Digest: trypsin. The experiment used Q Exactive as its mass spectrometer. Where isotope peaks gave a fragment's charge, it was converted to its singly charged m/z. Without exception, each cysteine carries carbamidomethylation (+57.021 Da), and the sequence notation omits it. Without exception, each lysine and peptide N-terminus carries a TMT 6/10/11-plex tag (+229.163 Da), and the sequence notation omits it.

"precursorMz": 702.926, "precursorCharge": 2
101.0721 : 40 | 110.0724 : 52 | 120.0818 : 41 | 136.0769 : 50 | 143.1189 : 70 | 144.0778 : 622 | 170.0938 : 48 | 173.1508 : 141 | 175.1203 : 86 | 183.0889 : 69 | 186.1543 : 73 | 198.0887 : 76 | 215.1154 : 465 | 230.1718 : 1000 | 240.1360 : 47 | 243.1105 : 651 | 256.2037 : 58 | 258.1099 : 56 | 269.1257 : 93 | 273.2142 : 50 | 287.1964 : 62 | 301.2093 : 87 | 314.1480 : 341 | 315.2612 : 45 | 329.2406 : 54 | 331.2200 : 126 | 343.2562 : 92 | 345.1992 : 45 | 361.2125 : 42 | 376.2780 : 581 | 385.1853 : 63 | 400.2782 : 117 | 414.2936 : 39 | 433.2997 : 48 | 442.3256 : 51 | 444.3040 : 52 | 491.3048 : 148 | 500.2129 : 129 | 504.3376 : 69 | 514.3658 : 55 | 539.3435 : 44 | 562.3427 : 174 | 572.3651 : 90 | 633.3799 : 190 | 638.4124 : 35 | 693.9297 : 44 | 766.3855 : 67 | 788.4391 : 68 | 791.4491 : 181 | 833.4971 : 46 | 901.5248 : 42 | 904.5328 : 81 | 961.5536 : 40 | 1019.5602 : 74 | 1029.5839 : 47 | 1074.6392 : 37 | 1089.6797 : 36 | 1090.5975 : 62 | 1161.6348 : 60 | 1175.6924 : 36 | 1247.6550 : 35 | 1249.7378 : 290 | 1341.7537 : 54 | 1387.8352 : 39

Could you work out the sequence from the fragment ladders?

The precursor appears at m/z 702.926 with charge 2+; its neutral mass is 1403.837 Da.

y series, read from the C-terminus, beginning at water plus a proton (19.018):
y1 376.2780: +357.2602 = K(+229.16)
y2 504.3376: +128.0596 = Q
y ion 833.4971: +329.1595 = residues not identified by this step
y ion 961.5536: +128.0565 = Q
y ion 1074.6392: +113.0856 = L/I
Delta mass, final y ion to intact peptide (MH+): 330.21 = T with the terminal +229.16

b-ion series, N-terminus onward, starting at 1.007 (a proton):
b1 331.2200: +330.2127 = T with the terminal +229.16
b2 444.3040: +113.0840 = L/I
b3 572.3651: +128.0611 = Q
b5 788.4391: +216.0740 = tentatively D + T, or E + S, order unknown
b6 901.5248: +113.0857 = L/I
b7 1029.5839: +128.0591 = Q
From the end of the b ladder to the whole peptide (MH+, less water): 357.25 = K(+229.16)

Reading, N- to C-terminus: TLQ[216.0740 Da]LQK (unresolved stretches are given as masses). L = Leu or Ile.

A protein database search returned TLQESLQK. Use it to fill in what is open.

The gap of 216.0740 is ES, calculated 216.075.
Whole peptide: calculated 1403.839 Da, measured 1403.837.

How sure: 0.99
Assignments: y1+ at 376.2780 | y2+ at 504.3376 | y5+ at 833.4971 | y6+ at 961.5536 | y7+ at 1074.6392 | b1+ at 331.2200 | b2+ at 444.3040 | b3+ at 572.3651 | b5+ at 788.4391 | b6+ at 901.5248 | b7+ at 1029.5839 | precursor-H2O++ at 693.9297 | Q immonium at 101.0721 | intact tag at 230.1718